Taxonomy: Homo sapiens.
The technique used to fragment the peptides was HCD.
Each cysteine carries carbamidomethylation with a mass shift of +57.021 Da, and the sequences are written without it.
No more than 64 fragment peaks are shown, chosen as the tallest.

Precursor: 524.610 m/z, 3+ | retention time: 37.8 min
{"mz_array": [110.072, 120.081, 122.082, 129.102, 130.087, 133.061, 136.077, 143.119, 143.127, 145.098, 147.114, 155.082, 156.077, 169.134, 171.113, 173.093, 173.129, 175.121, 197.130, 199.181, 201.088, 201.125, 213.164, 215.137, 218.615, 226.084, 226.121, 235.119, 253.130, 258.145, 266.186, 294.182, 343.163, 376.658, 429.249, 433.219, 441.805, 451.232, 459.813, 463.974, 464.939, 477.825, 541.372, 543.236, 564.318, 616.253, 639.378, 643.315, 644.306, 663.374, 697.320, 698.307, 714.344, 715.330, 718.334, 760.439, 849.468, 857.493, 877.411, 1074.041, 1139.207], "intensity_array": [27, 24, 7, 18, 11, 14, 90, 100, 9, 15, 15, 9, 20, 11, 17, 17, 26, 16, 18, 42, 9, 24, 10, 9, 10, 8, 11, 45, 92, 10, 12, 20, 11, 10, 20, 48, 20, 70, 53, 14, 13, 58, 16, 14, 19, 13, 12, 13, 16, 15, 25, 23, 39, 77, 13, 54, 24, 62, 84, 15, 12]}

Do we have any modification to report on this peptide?
No modifications to list.

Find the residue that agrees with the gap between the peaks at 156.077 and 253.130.
The interval measures 97.053 and matches proline (P), residue mass 97.053.

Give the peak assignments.
y2: 253.130
b7: 715.330
y4: 451.232
y8: 857.493
y7: 760.439
y4-18: 433.219
y2-18: 235.119
Imm-H: 110.072
b7-18: 697.320
b7-17: 698.307
VPP internal: 294.182
y8^2+: 429.249
y1: 156.077
y5: 564.318
b2: 173.093
a2: 145.098
ENV internal: 343.163
y4^2+: 226.121
b2-18: 155.082

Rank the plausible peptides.
ATEAENVPPVIPTPH - high, 99%